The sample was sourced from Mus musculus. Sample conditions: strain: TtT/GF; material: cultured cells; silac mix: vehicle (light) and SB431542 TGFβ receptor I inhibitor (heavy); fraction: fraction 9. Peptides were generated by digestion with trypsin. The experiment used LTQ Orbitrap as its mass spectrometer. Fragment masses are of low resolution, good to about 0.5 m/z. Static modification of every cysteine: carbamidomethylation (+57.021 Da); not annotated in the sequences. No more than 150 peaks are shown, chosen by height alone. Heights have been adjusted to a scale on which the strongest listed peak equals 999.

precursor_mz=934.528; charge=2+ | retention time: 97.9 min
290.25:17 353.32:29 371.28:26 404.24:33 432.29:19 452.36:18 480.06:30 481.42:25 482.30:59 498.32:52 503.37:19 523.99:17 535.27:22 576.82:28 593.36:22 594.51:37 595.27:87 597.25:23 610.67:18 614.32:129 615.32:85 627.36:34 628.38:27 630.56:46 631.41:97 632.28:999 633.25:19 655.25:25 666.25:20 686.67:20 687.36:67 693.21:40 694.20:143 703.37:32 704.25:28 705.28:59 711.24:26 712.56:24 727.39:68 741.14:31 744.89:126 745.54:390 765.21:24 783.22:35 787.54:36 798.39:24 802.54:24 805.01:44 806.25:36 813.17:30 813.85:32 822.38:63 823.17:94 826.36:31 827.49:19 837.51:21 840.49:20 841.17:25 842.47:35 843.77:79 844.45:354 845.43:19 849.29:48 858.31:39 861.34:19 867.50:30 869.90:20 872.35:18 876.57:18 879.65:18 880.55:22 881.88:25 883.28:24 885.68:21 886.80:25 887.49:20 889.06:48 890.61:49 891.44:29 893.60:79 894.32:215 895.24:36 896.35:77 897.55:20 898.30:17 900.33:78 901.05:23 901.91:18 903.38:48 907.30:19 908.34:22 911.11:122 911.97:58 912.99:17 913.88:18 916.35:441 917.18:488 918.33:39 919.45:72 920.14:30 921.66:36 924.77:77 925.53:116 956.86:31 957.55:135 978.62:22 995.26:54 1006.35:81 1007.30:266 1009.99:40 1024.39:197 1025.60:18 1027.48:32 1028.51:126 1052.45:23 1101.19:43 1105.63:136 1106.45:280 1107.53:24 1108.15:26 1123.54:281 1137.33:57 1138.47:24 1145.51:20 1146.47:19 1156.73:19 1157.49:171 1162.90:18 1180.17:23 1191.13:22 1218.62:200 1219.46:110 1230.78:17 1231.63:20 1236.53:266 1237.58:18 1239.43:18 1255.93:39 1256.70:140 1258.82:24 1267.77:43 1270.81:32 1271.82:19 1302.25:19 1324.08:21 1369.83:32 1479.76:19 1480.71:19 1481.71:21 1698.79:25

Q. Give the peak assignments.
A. y3 +NHK(+6) (404.24), y4 +M (535.27), y5 +P (632.28), y6 +L (745.54), y7 +V (844.45), y8 +I (957.55), y9 +A (1028.51), y10 +E (1157.49), y11 +V (1256.70), y12 +L (1369.83), b6 (711.24), b9 +EAI (1024.39), b10 +V (1123.54), b11 +L (1236.53), y5-H2O (614.32), y6-H2O (727.39), y7-H2O (826.36), y13-NH3 (1481.71), b5-NH3 (595.27), b6-H2O (693.21), b6-NH3 (694.20), b7-H2O (822.38), b7-NH3 (823.17), b8-NH3 (894.32), b9-H2O (1006.35), b9-NH3 (1007.30), b10-H2O (1105.63), b10-NH3 (1106.45), b11-H2O (1218.62), b15-NH3 (1698.79), precursor-H2O^2+ (925.53), y5 isotope (633.25), y7-H2O isotope (827.49), y7 isotope (845.43), b8-NH3 isotope (895.24), b10-NH3 isotope (1107.53), b11-H2O isotope (1219.46), b11 isotope (1237.58)

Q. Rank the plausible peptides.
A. QIQELVEAIVLPMNHK(+6)
Conf.: near certain, 99%

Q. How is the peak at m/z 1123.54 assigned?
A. m/z 1123.54 is due to b10, that is, the first 10 residues (QIQELVEAIV), charge 1+.

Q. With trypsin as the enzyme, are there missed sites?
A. No.